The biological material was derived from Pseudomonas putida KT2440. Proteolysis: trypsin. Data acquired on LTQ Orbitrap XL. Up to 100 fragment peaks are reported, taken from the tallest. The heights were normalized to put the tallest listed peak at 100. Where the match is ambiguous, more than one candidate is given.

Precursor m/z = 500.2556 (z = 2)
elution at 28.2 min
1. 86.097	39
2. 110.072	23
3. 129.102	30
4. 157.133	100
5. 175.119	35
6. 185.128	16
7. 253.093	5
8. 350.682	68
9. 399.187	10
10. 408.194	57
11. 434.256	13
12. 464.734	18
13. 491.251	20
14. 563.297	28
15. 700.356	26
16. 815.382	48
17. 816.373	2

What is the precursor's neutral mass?
Neutral mass: 998.497 Da; formula: (m/z − 1.00728) × 2.

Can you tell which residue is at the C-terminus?
R = arginine.

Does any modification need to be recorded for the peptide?
Negative.

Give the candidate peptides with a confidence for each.
AIDHEMKR
ID confidence: 99%

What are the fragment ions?
175.119 → y1 +R
434.256 → y3 +MK
563.297 → y4 +E
700.356 → y5 +H
350.682 → y5^2
815.382 → y6 +D
408.194 → y6^2
464.734 → y7^2 +I
185.128 → b2 +AI
399.187 → y6-18^2
157.133 → a2
491.251 → precursor-18^2
253.093 → int DH
86.097 → immonium L/I
110.072 → immonium H

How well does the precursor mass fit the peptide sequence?
-0.1 ppm, based on a calculated m/z of 500.2557.